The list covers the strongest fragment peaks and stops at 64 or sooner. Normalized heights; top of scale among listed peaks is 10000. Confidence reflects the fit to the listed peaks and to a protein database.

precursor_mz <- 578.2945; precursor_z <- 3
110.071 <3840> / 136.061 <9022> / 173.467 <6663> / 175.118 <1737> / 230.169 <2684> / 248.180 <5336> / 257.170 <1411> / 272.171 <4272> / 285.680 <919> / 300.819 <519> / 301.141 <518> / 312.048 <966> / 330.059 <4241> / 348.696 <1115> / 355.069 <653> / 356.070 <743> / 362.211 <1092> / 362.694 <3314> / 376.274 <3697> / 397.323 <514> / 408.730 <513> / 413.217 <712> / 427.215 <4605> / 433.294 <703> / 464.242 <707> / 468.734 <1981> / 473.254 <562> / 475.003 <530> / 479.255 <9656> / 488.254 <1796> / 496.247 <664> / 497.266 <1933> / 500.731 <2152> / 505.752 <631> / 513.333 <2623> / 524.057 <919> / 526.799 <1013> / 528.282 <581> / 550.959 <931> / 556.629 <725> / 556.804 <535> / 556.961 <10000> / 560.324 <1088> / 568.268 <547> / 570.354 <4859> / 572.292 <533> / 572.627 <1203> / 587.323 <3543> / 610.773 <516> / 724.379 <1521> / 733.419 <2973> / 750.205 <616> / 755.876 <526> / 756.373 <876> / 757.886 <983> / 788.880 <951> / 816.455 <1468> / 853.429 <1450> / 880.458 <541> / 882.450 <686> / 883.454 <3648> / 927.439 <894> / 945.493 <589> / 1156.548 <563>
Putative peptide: [+229.1629]-EEVHEM[+15.9949]YGHK[+229.1629]
Probability correct: 99%
Other possibilities: nothing close
Molecular formula: C70[13C]8H119N17[15N]2O23S
Calculated monoisotopic mass: 1731.8656 Da
Share of listed intensity explained: 44%
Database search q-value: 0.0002
Stretches of unproven order: E1-E2
Annotation: imm H (110.071) | cleaved tag (230.169) | y2 2+ (257.170) | y3 2+ (285.680) | b4 2+ (362.694) | y1 (376.274) | b5 2+ (427.215) | b2 (488.254) | y6-H2O 2+ (496.247) | b6 2+ (500.731) | y2 (513.333) | prec-CH4SO 3+ (556.961) | y3 (570.354) | prec-H2O 3+ (572.292) | b3 (587.323) | b8 2+ (610.773) | b4 (724.379) | y4 (733.419) | y5-CH4SO (816.455) | b5 (853.429) | y5 (880.458) | y6-CH4SO (945.493) | b8-CH4SO (1156.548)

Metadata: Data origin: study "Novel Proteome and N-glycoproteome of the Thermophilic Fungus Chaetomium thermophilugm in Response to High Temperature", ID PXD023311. Species of origin: Thermochaetoides thermophila. Sample details: strain: CGMCC 3.17990; material: mycelium; medium: CCM medium; time: 3 days growth; temperature: 30, 50 and 55 °C mixed in one TMT set; fraction: 3. The protease used was trypsin. MS2 spectra: HCD, acquired on Q Exactive Plus.